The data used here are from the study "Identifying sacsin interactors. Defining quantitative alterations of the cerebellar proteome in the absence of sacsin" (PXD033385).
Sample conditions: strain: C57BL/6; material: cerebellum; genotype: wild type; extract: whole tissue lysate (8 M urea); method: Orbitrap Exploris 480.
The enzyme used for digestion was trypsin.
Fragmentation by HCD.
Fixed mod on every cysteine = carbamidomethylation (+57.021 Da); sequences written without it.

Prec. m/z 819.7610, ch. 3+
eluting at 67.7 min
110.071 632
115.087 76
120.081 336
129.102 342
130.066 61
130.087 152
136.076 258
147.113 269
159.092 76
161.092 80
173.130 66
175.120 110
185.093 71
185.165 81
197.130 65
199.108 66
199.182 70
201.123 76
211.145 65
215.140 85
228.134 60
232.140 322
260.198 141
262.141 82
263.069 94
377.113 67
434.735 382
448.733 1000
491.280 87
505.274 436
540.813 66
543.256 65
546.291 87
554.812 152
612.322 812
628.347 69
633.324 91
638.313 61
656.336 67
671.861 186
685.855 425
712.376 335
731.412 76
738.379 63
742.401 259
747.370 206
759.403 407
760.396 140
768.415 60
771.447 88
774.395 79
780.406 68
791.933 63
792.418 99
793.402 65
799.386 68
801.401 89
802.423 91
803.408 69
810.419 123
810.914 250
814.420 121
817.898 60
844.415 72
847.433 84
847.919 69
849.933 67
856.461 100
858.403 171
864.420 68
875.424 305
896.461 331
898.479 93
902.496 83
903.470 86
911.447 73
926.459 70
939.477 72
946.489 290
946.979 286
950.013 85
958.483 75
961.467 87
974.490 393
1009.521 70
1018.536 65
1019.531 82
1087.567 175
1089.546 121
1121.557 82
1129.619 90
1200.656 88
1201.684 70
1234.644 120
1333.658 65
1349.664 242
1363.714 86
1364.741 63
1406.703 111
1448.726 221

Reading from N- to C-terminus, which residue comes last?
That is lysine (K).

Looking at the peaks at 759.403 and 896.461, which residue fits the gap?
The spacing comes out at 137.058. That corresponds to histidine (H), residue mass 137.059.

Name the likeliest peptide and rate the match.
* SVDRTSLHIVDFLVQNSGNLDK, 99%

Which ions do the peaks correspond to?
147.113 = y1 +K, 262.141 = y2 +D, 546.291 = y5 +GNL, 633.324 = y6 +S, 747.370 = y7 +N, 875.424 = y8 +Q, 974.490 = y9 +V, 1087.567 = y10 +L, 1234.644 = y11 +F, 1349.664 = y12 +D, 1448.726 = y13 +V, 849.933 = y15^2 +HI, 950.013 = y17^2 +SL, 759.403 = b7, 896.461 = b8 +H, 448.733 = b8^2, 505.274 = b9^2 +I, 554.812 = b10^2 +V, 612.322 = b11^2 +D, 685.855 = b12^2 +F, 742.401 = b13^2 +L, 791.933 = b14^2 +V, 129.102 = y1-H2O, 130.087 = y1-NH3, 858.403 = y8-NH3, 847.433 = b15-NH3^2, 173.130 = SL-CO internal, 201.123 = SL internal, 228.134 = VQ internal, 110.071 = H immonium, 120.081 = F immonium
Probably mixed in: STM[Oxidation]DNPTTTQYANLMHNFILK/3 at m/z 819.39, with 260.198 = y2, 771.447 = y6, 902.496 = y7, 1129.619 = y9, 1200.656 = y10, 1363.714 = y11